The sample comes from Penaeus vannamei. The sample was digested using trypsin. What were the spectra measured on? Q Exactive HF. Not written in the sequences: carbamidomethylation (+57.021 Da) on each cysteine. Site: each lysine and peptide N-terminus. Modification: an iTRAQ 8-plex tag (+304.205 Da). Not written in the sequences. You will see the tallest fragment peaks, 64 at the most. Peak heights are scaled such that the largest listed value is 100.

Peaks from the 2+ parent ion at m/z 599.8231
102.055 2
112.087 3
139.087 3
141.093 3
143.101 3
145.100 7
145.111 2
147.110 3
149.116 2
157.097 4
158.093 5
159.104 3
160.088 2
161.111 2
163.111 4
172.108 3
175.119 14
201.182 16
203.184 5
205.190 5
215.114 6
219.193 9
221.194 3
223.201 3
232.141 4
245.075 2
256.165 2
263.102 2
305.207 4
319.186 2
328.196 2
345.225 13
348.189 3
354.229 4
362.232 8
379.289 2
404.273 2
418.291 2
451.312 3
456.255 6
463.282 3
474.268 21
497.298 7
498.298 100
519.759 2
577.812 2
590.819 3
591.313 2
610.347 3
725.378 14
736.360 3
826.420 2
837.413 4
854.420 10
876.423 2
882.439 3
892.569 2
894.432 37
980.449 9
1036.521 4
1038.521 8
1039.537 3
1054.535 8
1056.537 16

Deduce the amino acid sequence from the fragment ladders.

Precursor record: m/z 599.8231 | charge 2+ | neutral mass 1197.632 Da.

y ladder as read from the C-terminus, with water plus a proton (19.018) as the base:
y1 175.119: +156.101 = R
y2 232.141: +57.022 = G
y3 345.225: +113.084 = L/I
y4 474.268: +129.043 = E
y6 736.360: +262.092 = a gap that may be D + F, or M + M (this step gives no order)
y7 837.413: +101.053 = T
MH+ - last y ion: 361.23 = G with the terminal +304.21

Series: b; read from: N-terminus; start: a proton (1.007):
b1 362.232: +361.225 = G with the terminal +304.21
b2 463.282: +101.050 = T
b3 610.347: +147.065 = F
b4 725.378: +115.031 = D
b5 854.420: +129.042 = E
From the final b ion to the full peptide (MH+, water subtracted): 326.21 = an unread stretch

The peptide comes out as GTFDEIGR, calculated mass 1197.630 Da. The ladders do not distinguish L from I.

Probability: 99%
Annotation: 474.27: y4 | 175.12: y1 | 725.38: b4 | 345.23: y3 | 854.42: b5 | 362.23: b1 | 215.11: y2-NH3 | 456.26: y4-H2O | 158.09: y1-NH3 | 232.14: y2 | 837.41: y7 | 112.09: immonium R-NH3 | 463.28: b2 | 590.82: precursor-H2O^2+ | 736.36: y6 | 610.35: b3 | 826.42: a5 | 328.20: y3-NH3 | 591.31: precursor-NH3^2+ | 102.06: immonium E